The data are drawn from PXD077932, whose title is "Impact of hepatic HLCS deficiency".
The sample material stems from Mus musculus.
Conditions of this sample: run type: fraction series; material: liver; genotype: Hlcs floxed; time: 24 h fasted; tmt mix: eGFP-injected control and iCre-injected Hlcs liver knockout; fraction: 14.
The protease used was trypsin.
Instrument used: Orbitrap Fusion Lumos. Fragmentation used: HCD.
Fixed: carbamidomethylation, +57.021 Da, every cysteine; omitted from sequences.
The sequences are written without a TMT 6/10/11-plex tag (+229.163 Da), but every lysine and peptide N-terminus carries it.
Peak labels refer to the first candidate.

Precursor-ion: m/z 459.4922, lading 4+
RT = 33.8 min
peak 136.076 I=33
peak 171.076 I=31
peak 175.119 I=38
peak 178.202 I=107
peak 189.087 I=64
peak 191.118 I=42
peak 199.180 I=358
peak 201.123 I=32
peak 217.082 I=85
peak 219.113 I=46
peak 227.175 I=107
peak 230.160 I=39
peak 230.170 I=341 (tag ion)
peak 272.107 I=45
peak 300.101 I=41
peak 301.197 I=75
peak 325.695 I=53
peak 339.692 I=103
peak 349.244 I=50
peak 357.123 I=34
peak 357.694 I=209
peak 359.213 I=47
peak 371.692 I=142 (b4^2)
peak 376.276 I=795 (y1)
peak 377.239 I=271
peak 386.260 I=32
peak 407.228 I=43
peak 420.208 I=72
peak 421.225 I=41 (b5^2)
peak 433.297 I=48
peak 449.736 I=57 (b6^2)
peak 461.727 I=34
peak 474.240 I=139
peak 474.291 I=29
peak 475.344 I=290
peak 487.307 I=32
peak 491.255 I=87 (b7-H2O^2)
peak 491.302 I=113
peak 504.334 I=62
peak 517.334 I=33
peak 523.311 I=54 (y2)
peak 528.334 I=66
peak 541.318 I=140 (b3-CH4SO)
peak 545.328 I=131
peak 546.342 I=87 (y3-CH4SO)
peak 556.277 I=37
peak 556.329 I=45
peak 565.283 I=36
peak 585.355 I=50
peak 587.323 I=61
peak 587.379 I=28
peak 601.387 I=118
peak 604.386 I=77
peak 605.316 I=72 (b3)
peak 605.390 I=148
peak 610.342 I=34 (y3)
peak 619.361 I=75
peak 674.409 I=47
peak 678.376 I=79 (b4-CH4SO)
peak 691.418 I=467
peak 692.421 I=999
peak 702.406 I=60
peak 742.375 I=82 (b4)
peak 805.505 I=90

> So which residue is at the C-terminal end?
K, that is, lysine.

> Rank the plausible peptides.
LM(+15.99)DHVGTEPSM(+15.99)K
Estimated confidence: 99%